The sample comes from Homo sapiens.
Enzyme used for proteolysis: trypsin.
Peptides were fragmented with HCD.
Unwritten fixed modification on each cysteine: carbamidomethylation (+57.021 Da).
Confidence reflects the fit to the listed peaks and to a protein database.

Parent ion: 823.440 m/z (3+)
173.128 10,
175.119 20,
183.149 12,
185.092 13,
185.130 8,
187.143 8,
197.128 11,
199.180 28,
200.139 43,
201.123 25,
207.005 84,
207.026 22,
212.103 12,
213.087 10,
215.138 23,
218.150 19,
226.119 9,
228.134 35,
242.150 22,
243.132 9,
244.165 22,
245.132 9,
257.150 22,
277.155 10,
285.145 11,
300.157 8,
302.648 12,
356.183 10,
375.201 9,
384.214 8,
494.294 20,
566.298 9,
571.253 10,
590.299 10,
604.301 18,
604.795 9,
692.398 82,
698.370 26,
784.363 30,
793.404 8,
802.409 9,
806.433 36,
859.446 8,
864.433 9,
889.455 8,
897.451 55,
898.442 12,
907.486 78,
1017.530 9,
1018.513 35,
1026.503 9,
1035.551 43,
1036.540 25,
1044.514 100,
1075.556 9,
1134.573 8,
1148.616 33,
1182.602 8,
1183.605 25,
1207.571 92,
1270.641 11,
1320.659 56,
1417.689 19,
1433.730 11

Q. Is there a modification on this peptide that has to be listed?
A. Yes, record acetylation on the N-terminus.

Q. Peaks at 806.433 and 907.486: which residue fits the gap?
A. They sit 101.053 apart, and that matches threonine (T) (residue mass 101.048).

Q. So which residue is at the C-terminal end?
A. Lysine (K).

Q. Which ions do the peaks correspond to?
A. [(185.130, "int. LA"), (200.139, "y_2-H2O"), (201.123, "y_2-NH3"), (212.103, "int. NP"), (218.150, "y_2"), (242.150, "int. LQ"), (257.150, "a_2"), (277.155, "int. YL"), (285.145, "b_2"), (356.183, "b_3"), (494.294, "y_4"), (566.298, "y_10-NH3++"), (604.301, "b_9++"), (692.398, "y_6"), (784.363, "b_6"), (806.433, "y_7"), (897.451, "b_7"), (907.486, "y_8"), (1017.530, "y_9-H2O"), (1018.513, "y_9-NH3"), (1026.503, "b_8-H2O"), (1035.551, "y_9"), (1044.514, "b_8"), (1148.616, "y_10"), (1207.571, "b_9"), (1320.659, "b_10"), (1433.730, "b_11")]

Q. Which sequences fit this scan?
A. [Acetyl]-LEAYQHLFYLLQTNPTYLAK [0.99]

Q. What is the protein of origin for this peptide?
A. Ras GTPase-activating-like protein IQGAP1 (IQGAP1, P46940), residues 969 to 988.

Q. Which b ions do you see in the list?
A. b2, b3, b6, b7, b8, b9, b10 and b11.

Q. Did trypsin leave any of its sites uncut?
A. The peptide contains none.

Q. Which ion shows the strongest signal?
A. What appears at m/z 1044.514 is b_8, namely the first 8 residues (LEAYQHLF), charge 1+.